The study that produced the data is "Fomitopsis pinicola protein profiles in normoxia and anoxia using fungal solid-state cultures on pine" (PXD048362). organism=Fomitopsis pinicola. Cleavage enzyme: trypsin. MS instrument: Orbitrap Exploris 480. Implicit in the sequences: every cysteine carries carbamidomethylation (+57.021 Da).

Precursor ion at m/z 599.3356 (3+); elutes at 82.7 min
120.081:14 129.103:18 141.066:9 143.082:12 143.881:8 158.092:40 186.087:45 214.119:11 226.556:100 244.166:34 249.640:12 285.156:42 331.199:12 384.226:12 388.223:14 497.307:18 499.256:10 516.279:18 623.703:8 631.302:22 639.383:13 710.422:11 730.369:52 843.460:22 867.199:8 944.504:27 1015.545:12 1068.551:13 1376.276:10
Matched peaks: 129.103 -> y1-H2O, 143.082 -> int(AA), 158.092 -> a2, 186.087 -> b2, 214.119 -> int(AAA), 244.166 -> y2, 249.640 -> y5-H2O^2, 285.156 -> b3, 331.199 -> y3, 384.226 -> b4, 388.223 -> y4, 497.307 -> b5, 499.256 -> y5-NH3, 516.279 -> y5, 631.302 -> y6, 639.383 -> b7, 710.422 -> b8, 730.369 -> y7, 843.460 -> y8, 944.504 -> y9, 1015.545 -> y10
Candidate sequences: {"NAVVLAAAAATLVDQGSPK": 0.99}
Mass error: +0.6 ppm
Intensity explained: 73%
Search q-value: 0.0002
Protein: Ketoreductase domain-containing protein (FOMPIDRAFT_67625, S8G615)
Observed mass: 1794.985 Da